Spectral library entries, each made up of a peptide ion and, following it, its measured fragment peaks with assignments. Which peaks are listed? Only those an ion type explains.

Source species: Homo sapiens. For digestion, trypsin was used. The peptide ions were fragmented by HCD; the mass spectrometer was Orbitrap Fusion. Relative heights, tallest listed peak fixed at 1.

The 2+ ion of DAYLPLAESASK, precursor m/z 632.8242
102.056|0.104 <imm. E>
129.103|0.361 <y1-H2O>
130.087|0.095 <y1-NH3>
136.076|1.000 <imm. Y>
147.113|0.245 <y1>
159.077|0.104 <a2>
187.073|0.103 <b2>
234.146|0.134 <y2>
350.137|0.364 <b3>
392.216|0.073 <y4>
401.720|0.127 <y8^2>
592.299|0.113 <y6>
802.434|0.714 <y8>
915.524|0.096 <y9>
Confidence: highly likely, 90%

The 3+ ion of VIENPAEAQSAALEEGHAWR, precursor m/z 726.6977
169.098|0.155 <int. PA>
175.120|0.203 <y1>
185.166|1.000 <a2>
213.160|0.519 <b2>
226.084|0.129 <int. EN-H2O>
244.095|0.126 <int. EN>
298.141|0.230 <int. PAE>
342.205|0.166 <b3>
361.199|0.124 <y2>
369.179|0.173 <y6-H2O^2>
432.240|0.118 <y3>
569.293|0.105 <y4>
626.319|0.240 <y5>
713.350|0.230 <y13^2>
755.364|0.321 <y6>
777.871|0.152 <y14^2>
813.395|0.129 <y15^2>
853.410|0.177 <y16-NH3^2>
861.916|0.853 <y16^2>
884.404|0.471 <y7>
918.934|0.107 <y17^2>
919.442|0.142 <y17^2+i>
997.488|0.411 <y8>
1068.528|0.557 <y9>
1139.565|0.312 <y10>
1226.594|0.602 <y11>
1354.652|0.276 <y12>
1425.696|0.296 <y13>
1554.735|0.130 <y14>
Confidence: almost certain, 99%